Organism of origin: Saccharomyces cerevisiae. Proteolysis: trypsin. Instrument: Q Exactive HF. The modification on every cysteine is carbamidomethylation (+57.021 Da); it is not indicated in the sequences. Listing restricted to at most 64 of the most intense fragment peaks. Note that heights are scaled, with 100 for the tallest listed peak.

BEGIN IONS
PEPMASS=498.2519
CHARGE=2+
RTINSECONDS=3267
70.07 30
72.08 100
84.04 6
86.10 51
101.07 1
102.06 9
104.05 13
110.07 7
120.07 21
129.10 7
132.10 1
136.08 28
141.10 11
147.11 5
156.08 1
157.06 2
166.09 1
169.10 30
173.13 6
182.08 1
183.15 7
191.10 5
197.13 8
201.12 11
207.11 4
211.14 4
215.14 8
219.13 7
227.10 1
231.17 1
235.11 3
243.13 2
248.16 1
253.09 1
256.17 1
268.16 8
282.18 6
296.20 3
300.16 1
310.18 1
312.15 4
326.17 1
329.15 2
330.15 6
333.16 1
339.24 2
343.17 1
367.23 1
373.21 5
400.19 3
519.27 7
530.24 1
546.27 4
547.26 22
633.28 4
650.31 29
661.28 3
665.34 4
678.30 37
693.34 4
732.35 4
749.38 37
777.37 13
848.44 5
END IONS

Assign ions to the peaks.
y1	120.07
y2	219.13
b3	343.17
b4	400.19
b5	547.26
b6	678.30
b7	777.37
y1-18	102.06
y2-18	201.12
b5-17	530.24
b6-17	661.28
a5	519.27
a6	650.31
a7	749.38
Imm-V	72.08
Imm-E-18	84.04
Imm-M	104.05

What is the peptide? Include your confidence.
RGEGFMVVT, near certain, 99%

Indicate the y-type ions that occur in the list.
y1 and y2.